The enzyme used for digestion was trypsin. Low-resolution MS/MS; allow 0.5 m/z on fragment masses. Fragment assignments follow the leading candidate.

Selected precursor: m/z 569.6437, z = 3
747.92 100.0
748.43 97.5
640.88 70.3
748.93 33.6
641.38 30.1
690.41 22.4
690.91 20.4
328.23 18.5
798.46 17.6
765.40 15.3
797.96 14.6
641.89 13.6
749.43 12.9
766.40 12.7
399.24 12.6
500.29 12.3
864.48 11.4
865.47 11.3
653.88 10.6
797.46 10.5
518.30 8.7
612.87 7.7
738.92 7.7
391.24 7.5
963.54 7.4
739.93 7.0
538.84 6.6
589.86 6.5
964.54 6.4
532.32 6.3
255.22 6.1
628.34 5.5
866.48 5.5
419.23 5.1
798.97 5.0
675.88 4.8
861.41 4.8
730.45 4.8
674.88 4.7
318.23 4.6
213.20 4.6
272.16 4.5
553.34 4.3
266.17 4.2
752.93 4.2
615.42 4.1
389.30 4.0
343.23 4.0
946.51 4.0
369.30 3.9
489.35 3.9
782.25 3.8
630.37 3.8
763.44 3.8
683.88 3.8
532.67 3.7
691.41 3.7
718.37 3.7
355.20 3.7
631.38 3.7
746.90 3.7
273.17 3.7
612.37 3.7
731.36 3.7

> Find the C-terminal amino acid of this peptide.
The residue is lysine (K).

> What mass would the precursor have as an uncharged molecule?
Using (m/z − 1.00728) × 3, the mass is 1705.909 Da.

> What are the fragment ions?
y13²⁺ at 747.92, y11²⁺ at 640.88, y12²⁺ at 690.41, b3 at 328.23, y6 at 765.40, y3 at 399.24, y4 at 500.29, y7 at 864.48, y14²⁺ at 797.46, y8 at 963.54, y9²⁺ at 538.84, y5 at 628.34, b2 at 213.20, y10²⁺ at 612.37

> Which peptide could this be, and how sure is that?
LVDVGFLVVHQTHDK
Estimated confidence: near certain, 99%
Runners-up: none

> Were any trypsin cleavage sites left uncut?
None.

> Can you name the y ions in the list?
y3, y4, y5, y6, y7, y8, y9, y10, y11, y12, y13 and y14.